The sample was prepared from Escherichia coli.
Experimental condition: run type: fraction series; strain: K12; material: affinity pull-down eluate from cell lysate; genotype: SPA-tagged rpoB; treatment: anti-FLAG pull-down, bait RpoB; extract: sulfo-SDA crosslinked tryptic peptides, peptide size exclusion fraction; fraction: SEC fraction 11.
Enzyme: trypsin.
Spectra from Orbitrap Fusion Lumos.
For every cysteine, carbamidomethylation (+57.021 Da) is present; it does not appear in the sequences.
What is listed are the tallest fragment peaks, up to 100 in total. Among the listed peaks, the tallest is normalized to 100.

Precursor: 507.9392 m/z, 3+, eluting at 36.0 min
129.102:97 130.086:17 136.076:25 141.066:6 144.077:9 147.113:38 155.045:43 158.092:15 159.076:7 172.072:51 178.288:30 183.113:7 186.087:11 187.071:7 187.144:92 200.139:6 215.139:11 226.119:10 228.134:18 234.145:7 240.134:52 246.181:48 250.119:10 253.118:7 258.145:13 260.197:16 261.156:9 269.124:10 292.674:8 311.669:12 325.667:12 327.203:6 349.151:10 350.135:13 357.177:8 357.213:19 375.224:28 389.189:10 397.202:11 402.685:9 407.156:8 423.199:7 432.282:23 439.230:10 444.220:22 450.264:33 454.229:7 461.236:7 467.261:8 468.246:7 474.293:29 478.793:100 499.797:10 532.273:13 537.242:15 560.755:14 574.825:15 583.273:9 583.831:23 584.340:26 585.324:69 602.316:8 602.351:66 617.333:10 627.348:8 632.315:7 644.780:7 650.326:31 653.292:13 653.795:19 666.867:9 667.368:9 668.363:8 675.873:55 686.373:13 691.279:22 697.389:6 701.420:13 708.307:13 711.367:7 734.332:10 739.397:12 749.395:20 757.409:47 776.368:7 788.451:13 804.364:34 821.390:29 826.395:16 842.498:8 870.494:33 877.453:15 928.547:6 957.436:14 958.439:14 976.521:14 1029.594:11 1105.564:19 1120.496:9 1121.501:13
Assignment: GNPSHTNLVQVEKV [99%]
PTMs: none | Chemical formula: C65H108N20O22 | Calculated monoisotopic mass: 1520.7947 Da | Matched intensity: 38% | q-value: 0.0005 | Species: Escherichia coli | Observed mass: 1520.796 Da | Stretches of unproven order: G1-N2, K13-V14
What each peak is: 144.08: a2; 155.05: b2-NH3; 172.07: b2; 246.18: y2; 269.12: b3; 292.67: y5-H2O++; 327.20: int(NLV); 357.18: int(QVE); 357.21: y3-H2O; 375.22: y3; 402.69: b8-NH3++; 423.20: int(PSHT); 474.29: y4; 537.24: int(PSHTN); 574.83: y10-H2O++; 583.83: y10++; 584.34: y5-H2O; 585.32: y5-NH3; 602.35: y5; 627.35: y11++; 650.33: int(PSHTNL); 666.87: y12-H2O++; 667.37: y12-H2O++ iso1; 675.87: y12++; 691.28: b7-NH3; 701.42: y6; 708.31: b7; 804.36: b8-NH3; 821.39: b8; 928.55: y8; 1029.59: y9